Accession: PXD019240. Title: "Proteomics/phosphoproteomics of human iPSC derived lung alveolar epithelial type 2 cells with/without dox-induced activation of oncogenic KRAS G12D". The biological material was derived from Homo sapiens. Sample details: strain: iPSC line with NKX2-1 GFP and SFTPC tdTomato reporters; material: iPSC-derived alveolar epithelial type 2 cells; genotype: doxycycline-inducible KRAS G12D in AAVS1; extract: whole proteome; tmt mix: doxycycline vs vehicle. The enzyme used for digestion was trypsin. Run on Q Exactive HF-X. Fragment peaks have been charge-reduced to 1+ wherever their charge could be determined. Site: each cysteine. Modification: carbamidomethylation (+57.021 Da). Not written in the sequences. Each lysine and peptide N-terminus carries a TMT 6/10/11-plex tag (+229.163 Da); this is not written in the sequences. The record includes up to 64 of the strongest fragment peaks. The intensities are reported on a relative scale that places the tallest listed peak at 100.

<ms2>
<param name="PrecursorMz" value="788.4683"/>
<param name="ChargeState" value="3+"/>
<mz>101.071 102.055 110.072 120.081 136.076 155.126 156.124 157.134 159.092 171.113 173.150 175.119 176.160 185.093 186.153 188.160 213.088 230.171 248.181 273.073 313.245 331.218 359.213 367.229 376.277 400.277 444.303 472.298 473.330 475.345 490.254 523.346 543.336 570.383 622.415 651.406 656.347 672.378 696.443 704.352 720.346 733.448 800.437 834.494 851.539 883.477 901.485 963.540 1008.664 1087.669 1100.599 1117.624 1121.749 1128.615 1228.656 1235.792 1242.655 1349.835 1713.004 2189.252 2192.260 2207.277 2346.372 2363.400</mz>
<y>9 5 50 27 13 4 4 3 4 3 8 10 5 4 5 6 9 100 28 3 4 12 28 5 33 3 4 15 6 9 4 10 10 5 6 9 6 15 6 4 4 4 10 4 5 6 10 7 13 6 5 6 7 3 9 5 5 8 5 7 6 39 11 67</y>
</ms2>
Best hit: ELAEQTLNNIKQFK
Assignment confidence: very strong
Molecular formula: C98[13C]12H182N23[15N]3O30
Calculated monoisotopic mass: 2362.3829 Da
Precursor error: +0.1 ppm
Bonds covered: 13 of 13
Protein's organism: Homo sapiens
Stretches of unproven order: none
Fragment matches:
intact tag: 230.171
precursor: 2363.400
y1: 376.277
b1: 359.213
immonium F: 120.081
b2: 472.298
b4: 672.378
y4: 1008.664
a1: 331.218
b6: 901.485
b5: 800.437
y2: 523.346
b3: 543.336
immonium Q: 101.071
y3: 651.406
y7: 1349.835
y5: 1121.749
b6-18: 883.477
b11: 1713.004
immonium E: 102.055
y6: 1235.792
b9: 1242.655
a2: 444.303
b8: 1128.615